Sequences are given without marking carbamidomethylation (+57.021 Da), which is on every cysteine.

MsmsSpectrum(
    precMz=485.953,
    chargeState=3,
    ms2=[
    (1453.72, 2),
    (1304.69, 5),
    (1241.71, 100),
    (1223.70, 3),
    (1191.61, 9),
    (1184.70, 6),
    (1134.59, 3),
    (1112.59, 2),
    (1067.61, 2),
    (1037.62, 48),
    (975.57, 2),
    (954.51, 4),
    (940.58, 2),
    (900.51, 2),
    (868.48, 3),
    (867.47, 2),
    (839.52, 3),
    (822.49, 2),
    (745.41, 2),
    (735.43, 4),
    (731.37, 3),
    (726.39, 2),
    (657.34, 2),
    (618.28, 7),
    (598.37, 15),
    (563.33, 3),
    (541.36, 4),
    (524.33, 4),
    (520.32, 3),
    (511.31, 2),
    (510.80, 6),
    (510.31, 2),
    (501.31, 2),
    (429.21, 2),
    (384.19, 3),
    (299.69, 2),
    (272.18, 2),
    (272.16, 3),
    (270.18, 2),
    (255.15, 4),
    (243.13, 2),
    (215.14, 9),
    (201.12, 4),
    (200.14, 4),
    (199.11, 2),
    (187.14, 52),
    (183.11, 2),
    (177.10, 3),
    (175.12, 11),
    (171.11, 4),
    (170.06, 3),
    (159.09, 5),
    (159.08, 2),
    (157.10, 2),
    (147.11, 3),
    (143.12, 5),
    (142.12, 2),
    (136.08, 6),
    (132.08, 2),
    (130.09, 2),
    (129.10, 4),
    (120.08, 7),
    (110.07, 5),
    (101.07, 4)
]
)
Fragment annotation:
mz,ion
175.12,y1
541.36,y4
839.52,y7
940.58,y8
1037.62,y9
1184.70,y10
1241.71,y11
215.14,b2
272.16,b3
524.33,y4-NH3
822.49,y7-NH3
510.31,y9-H2O²⁺
510.80,y9-NH3²⁺
1223.70,y11-H2O
187.14,a2
143.12,internal IG-CO
171.11,internal IG
199.11,internal PT
384.19,internal PTAN
120.08,Imm-F
Top candidate: TIGFPTANIPLRR
Confidence in the match: 99%
Mods: none
Formula: C66H110N20O17
Theoretical neutral mass: 1454.8358 Da
Bonds covered: 7 of 12
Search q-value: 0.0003
Measured neutral mass: 1454.837 Da
Residues whose order the peaks leave open: T1-I2, A7-I9, P10-R12

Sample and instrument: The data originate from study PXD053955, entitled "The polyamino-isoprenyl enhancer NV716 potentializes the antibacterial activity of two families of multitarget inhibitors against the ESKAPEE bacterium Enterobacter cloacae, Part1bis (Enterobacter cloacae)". The sample is from Enterobacter cloacae. Recorded for this sample: strain: ATCC 23355; material: cell lysate; extract: streptavidin enrichment of click-labelled proteins. The proteins had been digested by trypsin. Run on Q Exactive Plus. These are deconvoluted peaks, so an ion of higher charge, the precursor included, can appear at its 1+ m/z.